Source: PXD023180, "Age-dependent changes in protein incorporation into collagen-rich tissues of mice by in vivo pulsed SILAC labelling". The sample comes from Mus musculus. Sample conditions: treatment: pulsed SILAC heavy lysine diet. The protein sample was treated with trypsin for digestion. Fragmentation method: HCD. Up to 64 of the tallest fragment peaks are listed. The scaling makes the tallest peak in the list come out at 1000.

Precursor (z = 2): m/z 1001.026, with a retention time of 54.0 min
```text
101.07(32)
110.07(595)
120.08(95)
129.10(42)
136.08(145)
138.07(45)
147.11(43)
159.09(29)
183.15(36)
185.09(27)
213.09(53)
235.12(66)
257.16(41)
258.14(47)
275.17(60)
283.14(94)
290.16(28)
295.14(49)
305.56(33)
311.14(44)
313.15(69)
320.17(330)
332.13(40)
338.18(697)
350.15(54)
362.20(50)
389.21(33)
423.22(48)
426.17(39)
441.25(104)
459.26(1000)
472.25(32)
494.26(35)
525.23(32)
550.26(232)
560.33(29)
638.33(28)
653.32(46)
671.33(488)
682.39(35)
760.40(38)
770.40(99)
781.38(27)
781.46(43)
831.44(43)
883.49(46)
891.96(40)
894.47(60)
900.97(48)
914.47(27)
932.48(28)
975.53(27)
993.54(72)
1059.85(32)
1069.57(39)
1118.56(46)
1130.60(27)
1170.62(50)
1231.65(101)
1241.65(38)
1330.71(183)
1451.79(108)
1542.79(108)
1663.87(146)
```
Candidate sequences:
1) SLHPDPIATWLVPDPSQK (high, 99%)
Mods: none; Chemical formula: C92H141N23O27; Matched intensity: 85%; Bond coverage: 13 of 17; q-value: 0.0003; Taxon: Mus musculus; Measured neutral mass: 2000.037 Da; Termini: one end was not made by the enzyme; Order taken from the database: S1-L2, P4-D5, P6-I7, P13-D14
Assigned peaks: 101.07: imm. Q | 110.07: imm. H | 129.10: y1-H2O | 147.11: y1 | 159.09: imm. W | 185.09: int PS | 213.09: int PD | 235.12: int HP | 257.16: y2-H2O | 258.14: y2-NH3 | 275.17: y2 | 295.14: int PSQ-H2O | 313.15: int PSQ | 320.17: b3-H2O | 338.18: b3 | 350.15: int HPD | 362.20: y3 | 423.22: int PDPI | 441.25: y4-H2O | 459.26: y4 | 472.25: int IATW | 494.26: int PDPIA | 525.23: int PDPSQ | 550.26: b5 | 653.32: y6-H2O | 671.33: y6 | 682.39: int PIATWL | 760.40: b7 | 770.40: y7 | 831.44: b8 | 883.49: y8 | 891.96: y16-H2O²⁺ | 900.97: y16²⁺ | 914.47: b9-H2O | 932.48: b9 | 1069.57: y9 | 1118.56: b10 | 1170.62: y10 | 1231.65: b11 | 1241.65: y11 | 1330.71: b12 | 1451.79: y13 | 1542.79: b14 | 1663.87: y15